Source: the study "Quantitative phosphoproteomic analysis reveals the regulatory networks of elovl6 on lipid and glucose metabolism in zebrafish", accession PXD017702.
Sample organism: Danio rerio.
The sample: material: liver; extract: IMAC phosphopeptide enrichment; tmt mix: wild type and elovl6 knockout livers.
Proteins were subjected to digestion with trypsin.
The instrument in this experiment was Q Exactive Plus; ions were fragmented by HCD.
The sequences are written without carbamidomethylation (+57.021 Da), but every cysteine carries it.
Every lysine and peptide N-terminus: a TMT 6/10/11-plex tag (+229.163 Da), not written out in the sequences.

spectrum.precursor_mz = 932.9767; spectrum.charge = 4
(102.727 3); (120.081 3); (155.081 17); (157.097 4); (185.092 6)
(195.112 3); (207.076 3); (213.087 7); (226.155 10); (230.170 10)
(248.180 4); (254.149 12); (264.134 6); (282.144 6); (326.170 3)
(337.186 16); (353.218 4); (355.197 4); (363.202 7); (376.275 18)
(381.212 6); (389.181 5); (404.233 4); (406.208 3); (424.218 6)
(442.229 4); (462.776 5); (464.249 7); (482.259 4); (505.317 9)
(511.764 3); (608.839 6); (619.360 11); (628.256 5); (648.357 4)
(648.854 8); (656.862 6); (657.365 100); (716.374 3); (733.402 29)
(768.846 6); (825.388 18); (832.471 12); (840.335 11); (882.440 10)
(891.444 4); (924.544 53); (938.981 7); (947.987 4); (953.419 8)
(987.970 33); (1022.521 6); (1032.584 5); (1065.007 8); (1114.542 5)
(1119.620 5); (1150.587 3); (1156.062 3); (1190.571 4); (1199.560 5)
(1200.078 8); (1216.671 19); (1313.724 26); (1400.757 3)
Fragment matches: 376.275 [y1], 505.317 [y2], 619.360 [y3], 733.402 [y4], 832.471 [y5], 1032.584 [y7], 1119.620 [y8], 1216.671 [y9], 608.839 [y9++], 1313.724 [y10], 657.365 [y10++], 1400.757 [y11], 404.233 [b2], 1022.521 [b7], 511.764 [b7++], 768.846 [b11++], 825.388 [b12++], 987.970 [b15++], 1065.007 [b17++], 1114.542 [b18++], 716.374 [y4-NH3], 648.357 [y10-H2O++], 648.854 [y10-NH3++], 924.544 [b7-H3PO4], 462.776 [b7-H3PO4++], 882.440 [b14-H3PO4++], 938.981 [b15-H3PO4++], 1156.062 [b19-H2O++], 1200.078 [b20-NH3++], 155.081 [internal-PG], 157.097 [internal-GV], 185.092 [internal-SP], 195.112 [internal-PP], 213.087 [internal-PD], 254.149 [internal-PGV], 264.134 [internal-SPP-H2O], 282.144 [internal-SPP], 326.170 [internal-LPD], 355.197 [internal-PGVT], 381.212 [internal-PPSV], 442.229 [internal-PGVTS], 482.259 [internal-PPSVT], 628.256 [internal-PPCCL], 230.170 [whole tag]
Interpretation: SSPLART[Phospho]PPCCLPDIPGVTSPPSVTVNNEK
Posterior probability: 0.55
Other contenders: SS[Phospho]PLARTPPCCLPDIPGVTSPPSVTVNNEK, 0.35; S[Phospho]SPLARTPPCCLPDIPGVTSPPSVTVNNEK, 0.05
These differ only in where the modification sits.
Protein's organism: Danio rerio
Observed mass: 3727.878 Da